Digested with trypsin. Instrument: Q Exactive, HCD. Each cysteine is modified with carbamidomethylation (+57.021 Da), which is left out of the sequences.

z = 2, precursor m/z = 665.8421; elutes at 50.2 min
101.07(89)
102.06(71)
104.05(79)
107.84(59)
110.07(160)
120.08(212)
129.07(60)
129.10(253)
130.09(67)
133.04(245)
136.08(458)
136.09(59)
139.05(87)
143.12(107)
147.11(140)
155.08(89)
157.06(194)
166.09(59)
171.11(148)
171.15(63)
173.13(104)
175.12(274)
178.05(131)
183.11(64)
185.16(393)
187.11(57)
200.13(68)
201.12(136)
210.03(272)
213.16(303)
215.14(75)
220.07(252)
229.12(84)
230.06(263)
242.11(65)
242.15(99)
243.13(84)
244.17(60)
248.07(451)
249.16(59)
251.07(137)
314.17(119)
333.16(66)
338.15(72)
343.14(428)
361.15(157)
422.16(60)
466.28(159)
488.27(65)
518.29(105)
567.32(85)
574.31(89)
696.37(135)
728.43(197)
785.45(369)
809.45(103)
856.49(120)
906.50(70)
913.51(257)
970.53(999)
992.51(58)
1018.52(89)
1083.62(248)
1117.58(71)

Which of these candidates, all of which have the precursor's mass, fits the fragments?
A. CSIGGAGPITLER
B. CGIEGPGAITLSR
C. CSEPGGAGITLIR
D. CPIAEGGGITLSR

A, which is CSIGGAGPITLER. Matched b and y fragment ions: 10 for A, 1 for B, 3 for C and 1 for D.

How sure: almost certain
Fragment assignments:
mz,ion
101.07,GA-CO internal
102.06,Imm-E
129.07,GA internal
133.04,a1
143.12,IG-CO internal
155.08,GP internal
171.11,IG internal
173.13,SI-CO internal
175.12,y1
183.11,SI-H2O internal
201.12,SI internal
215.14,IT internal
220.07,a2
230.06,b2-H2O
243.13,LE internal
248.07,b2
333.16,a3
343.14,b3-H2O
361.15,b3
518.29,y4
728.43,y6
785.45,y7
856.49,y8
913.51,y9
970.53,y10
1083.62,y11